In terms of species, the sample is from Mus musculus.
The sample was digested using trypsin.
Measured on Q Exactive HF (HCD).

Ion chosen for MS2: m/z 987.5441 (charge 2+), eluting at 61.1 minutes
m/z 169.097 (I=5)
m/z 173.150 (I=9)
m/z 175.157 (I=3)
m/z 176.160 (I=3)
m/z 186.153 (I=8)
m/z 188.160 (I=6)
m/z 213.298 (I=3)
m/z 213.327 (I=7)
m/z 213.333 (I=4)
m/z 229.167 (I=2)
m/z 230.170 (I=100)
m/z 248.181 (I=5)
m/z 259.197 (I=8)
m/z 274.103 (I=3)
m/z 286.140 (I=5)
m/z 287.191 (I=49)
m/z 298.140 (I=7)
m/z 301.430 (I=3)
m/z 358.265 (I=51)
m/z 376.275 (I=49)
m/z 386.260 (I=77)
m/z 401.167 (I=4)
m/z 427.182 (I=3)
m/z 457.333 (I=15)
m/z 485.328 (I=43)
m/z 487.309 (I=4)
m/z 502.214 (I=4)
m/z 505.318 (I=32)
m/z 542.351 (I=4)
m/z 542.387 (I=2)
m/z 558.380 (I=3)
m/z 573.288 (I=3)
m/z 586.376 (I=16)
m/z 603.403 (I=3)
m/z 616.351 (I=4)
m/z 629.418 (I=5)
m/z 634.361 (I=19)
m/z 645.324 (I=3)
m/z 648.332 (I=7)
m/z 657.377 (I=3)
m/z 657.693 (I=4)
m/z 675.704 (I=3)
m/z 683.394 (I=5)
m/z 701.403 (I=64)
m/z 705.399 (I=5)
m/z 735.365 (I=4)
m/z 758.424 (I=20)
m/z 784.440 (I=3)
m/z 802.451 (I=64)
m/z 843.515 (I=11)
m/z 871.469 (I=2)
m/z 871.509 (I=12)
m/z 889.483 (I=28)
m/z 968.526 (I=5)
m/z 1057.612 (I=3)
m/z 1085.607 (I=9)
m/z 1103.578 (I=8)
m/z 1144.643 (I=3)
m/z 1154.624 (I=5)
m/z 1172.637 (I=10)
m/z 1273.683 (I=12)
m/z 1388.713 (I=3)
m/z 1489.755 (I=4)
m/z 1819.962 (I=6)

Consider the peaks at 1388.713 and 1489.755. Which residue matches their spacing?
For a gap of 101.042, the match is threonine (T), with residue mass 101.048.

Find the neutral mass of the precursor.
First m/z − 1.00728, then × 2: 1973.074 Da.

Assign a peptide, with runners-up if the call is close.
{"(tmt)-GVVTN(deam)GLDVSPAEEK(tmt)": "firm"}

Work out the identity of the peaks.
tag ion at 230.170; b(2) at 386.260; b(5) at 701.403; y(5) at 802.451; a(2) at 358.265; y(1) at 376.275; b(1) at 287.191; b(3) at 485.328; y(2) at 505.318; y(6) at 889.483; b(6) at 758.424; y(3) at 634.361; b(4) at 586.376; a(3) at 457.333; y(10) at 1273.683; b(7) at 871.509; a(7) at 843.515; b(10) at 1172.637; b(9) at 1085.607; a(1) at 259.197; y(8) at 1103.578; internal PAE at 298.140; y(4) at 705.399; b(10)-H2O at 1154.624; internal N(deam)GL at 286.140; b(8)-H2O at 968.526; internal PA at 169.097; b(5)-H2O at 683.394; y(3)-H2O at 616.351; internal N(deam)GLD at 401.167; y(12) at 1489.755; y(2)-H2O at 487.309; a(10) at 1144.643; y(11) at 1388.713; internal PAEE at 427.182; a(9) at 1057.612; a(4) at 558.380; y(5)-H2O at 784.440; internal TN(deam)G at 274.103; y(6)-H2O at 871.469

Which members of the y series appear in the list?
y1, y2, y3, y4, y5, y6, y8, y10, y11 and y12.

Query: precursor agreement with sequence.
From the calculated m/z, 987.5434, an error of +0.7 ppm follows.